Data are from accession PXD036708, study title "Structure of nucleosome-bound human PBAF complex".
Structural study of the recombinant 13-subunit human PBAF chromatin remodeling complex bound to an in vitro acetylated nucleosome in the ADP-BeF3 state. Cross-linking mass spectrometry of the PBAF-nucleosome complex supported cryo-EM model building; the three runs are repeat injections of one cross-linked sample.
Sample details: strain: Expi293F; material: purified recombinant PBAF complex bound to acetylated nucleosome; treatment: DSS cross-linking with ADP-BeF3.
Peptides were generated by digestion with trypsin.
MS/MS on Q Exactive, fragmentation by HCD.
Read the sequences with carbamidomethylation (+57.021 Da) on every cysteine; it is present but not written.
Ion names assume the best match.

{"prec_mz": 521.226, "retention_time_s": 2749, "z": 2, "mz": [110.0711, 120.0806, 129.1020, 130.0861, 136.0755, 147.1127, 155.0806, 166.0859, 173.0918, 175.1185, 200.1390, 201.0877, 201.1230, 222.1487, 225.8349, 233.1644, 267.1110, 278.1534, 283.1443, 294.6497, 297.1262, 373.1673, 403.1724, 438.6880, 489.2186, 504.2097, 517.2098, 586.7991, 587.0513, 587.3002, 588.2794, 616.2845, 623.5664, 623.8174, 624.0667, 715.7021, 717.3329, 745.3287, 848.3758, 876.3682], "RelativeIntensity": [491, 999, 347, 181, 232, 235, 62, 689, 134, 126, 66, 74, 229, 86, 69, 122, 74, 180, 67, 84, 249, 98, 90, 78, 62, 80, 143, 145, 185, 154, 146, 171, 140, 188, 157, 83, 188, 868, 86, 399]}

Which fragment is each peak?
immonium F	120.0806
y1	166.0859
y2	297.1262
b6++	373.1673
b3	403.1724
b7++	438.6880
b5	616.2845
a6	717.3329
b6	745.3287
a7	848.3758
b7	876.3682

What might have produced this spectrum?
#1 MDRNVEMF (0.98)

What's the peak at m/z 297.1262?
That peak, m/z 297.1262, is y2: the last 2 residues (MF), charge 1+.

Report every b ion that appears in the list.
b3, b5, b6 and b7.

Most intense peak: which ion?
The peak at m/z 120.0806 is assigned to immonium F, which represents the immonium ion of phenylalanine.